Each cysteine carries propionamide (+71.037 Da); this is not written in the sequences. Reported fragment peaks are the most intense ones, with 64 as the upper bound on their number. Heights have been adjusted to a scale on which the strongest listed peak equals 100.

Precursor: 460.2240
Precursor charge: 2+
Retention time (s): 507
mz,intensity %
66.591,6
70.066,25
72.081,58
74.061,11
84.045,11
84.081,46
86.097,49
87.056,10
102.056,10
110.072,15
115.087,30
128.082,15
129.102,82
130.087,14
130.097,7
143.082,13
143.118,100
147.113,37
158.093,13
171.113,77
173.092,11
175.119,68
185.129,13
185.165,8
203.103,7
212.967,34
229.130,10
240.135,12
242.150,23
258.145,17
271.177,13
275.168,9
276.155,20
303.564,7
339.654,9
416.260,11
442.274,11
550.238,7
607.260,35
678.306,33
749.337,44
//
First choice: AVAAGNSCR
Certainty: 99%
Modified residues: only the fixed ones
Calculated mass: 918.4341 Da
Mass error: -0.8 ppm
Measured neutral mass: 918.433 Da
Order taken from the database: A1-V2, N6-C8
Fragment matches: immonium V 72.081, immonium N 87.056, internal AA-CO 115.087, internal AA 143.082, a2 143.118, y1-NH3 158.093, b2 171.113, y1 175.119, b3 242.150, y6 2+ 339.654, y4 550.238, y5 607.260, y6 678.306, y7 749.337

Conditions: Organism(s): Bos taurus. Experimental condition: strain: German Holstein; material: kidney cortex and medulla; medium: total mixed ration, 15% crude protein. Protease: trypsin. Instrument | Q Exactive HF.